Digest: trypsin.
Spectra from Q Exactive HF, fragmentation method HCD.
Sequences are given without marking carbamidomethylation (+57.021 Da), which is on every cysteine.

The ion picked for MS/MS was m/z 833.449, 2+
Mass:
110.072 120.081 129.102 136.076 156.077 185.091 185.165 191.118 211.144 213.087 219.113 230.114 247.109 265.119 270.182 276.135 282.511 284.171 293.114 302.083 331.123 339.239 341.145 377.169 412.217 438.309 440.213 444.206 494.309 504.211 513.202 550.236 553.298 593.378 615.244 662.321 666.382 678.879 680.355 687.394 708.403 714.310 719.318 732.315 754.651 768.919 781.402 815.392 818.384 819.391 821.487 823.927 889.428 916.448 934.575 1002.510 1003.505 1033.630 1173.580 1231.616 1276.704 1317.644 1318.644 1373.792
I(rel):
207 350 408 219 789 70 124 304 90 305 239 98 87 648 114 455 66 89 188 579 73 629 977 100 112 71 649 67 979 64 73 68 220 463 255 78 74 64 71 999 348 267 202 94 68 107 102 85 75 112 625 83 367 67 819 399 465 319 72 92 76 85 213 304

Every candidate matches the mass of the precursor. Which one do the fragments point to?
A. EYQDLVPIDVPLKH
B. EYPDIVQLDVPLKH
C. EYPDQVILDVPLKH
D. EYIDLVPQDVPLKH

C, EYPDQVILDVPLKH.

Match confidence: confident, 99%
Assignments:
156.077  y(1)+
284.171  y(2)+
494.309  y(4)+
593.378  y(5)+
708.403  y(6)+
821.487  y(7)+
934.575  y(8)+
1033.630  y(9)+
1373.792  y(12)+
687.394  y(12)++
768.919  y(13)++
293.114  b(2)+
732.315  b(6)+
678.879  y(12)-NH3++
615.244  b(5)-H2O+
714.310  b(6)-H2O+
265.119  a(2)+
185.091  internal-PD-CO
211.144  internal-PL
213.087  internal-PD
339.239  internal-PLK
341.145  internal-PDQ
438.309  internal-VPLK
440.213  internal-PDQV
504.211  internal-YPDQ
553.298  internal-PDQVI
666.382  internal-PDQVIL
110.072  H immonium
136.076  Y immonium
Probably co-isolated: AFGASDIIAVDVQDDK (2+), giving b(2)+ 219.113, b(3)+ 276.135, y(3)+ 377.169, y(6)+ 719.318, y(7)+ 818.384, y(8)+ 889.428, y(9)+ 1002.510, y(12)+ 1317.644